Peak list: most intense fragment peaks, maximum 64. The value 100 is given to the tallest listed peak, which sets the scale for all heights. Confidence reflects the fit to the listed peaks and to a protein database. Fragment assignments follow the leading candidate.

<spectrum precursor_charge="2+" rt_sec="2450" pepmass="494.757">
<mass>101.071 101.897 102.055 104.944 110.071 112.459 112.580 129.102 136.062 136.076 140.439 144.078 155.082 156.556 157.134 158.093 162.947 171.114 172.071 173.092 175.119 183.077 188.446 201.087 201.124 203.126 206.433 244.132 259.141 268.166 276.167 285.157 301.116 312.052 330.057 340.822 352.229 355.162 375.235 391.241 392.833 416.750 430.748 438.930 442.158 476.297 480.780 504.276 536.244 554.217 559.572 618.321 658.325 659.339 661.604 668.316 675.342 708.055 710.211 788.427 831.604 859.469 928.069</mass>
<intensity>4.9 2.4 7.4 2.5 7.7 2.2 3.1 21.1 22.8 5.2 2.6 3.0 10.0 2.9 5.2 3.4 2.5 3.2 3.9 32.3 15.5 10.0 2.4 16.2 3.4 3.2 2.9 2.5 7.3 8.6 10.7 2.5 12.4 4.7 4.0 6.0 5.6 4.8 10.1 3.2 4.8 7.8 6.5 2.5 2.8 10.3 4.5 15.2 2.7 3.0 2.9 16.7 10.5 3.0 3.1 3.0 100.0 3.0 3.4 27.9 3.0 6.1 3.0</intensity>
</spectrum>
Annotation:
| m/z | ion |
|---|---|
| 102.055 | a1 |
| 144.078 | GN-CO internal |
| 158.093 | y1-NH3 |
| 171.114 | IG internal |
| 172.071 | GN internal |
| 173.092 | a2 |
| 175.119 | y1 |
| 183.077 | b2-H2O |
| 201.087 | b2 |
| 201.124 | VT internal |
| 244.132 | y4-NH3++ |
| 259.141 | y2-NH3 |
| 276.167 | y2 |
| 285.157 | IGN internal |
| 301.116 | GNE internal |
| 375.235 | y3 |
| 504.276 | y4 |
| 618.321 | y5 |
| 675.342 | y6 |
| 788.427 | y7 |
| 859.469 | y8 |
Peptide call: EAIGNEVTR 0.99
Modifications: none; Theoretical neutral mass: 987.4985 Da; Intensity explained: 58%; Backbone bonds with an ion: 8 of 8; Taxon: Homo sapiens; Neutral mass: 987.499 Da; Stretches of unproven order: none

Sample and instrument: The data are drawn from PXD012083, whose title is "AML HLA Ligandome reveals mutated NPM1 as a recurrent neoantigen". Organism: Homo sapiens. Experimental condition: material: peripheral blood mononuclear cells; clinical group: acute myeloid leukemia; extract: HLA-bound peptides (immunoprecipitation). The samples were not digested with a protease. The fragments were produced by HCD.